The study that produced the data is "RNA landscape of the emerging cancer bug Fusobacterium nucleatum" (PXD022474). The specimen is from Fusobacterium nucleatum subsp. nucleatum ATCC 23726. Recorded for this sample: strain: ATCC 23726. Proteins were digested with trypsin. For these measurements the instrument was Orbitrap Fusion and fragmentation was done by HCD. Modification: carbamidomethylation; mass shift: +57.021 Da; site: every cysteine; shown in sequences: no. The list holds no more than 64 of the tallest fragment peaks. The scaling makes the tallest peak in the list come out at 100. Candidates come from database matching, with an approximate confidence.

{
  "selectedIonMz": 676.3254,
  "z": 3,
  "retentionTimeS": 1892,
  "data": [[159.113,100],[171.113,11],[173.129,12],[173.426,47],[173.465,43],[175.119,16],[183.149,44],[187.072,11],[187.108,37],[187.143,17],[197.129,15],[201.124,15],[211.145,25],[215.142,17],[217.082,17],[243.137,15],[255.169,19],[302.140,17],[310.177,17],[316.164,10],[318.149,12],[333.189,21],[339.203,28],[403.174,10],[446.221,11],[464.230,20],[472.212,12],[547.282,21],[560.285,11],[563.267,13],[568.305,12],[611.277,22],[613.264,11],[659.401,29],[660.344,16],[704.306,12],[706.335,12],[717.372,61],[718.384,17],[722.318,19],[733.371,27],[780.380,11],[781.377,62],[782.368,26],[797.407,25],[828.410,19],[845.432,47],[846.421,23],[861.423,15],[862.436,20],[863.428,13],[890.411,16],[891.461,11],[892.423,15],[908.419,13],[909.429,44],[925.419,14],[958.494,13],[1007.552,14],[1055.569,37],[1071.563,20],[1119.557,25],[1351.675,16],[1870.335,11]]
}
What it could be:
1. SVDTSM[Oxidation]GLTPLQGLM[Oxidation]MGTR (0.90)
Chemical formula: C82H143N23O30S3
Monoisotopic mass: 2025.9533 Da
Bond coverage: 8 of 18
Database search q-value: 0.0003
Protein: Acetate kinase (ackA, Q8RED7)
Residues whose order the peaks leave open: S1-V2, T4-T9, P10-L11, G13-M15, G17-T18
Peaks accounted for: a2 159.113, y1 175.119, b2 187.108, b3 302.140, y3-NH3 316.164, int M[Oxidation]GL 318.149, y3 333.189, int PLQ 339.203, y4-H2O 446.221, y4 464.230, b5-H2O 472.212, y10^2 560.285, y6-H2O 706.335, y7-CH4SO 717.372, y7 781.377, y8-CH4SO 845.432, y16^2 863.428, b9 908.419, y8 909.429, y10-CH4SO 1055.569, y10 1119.557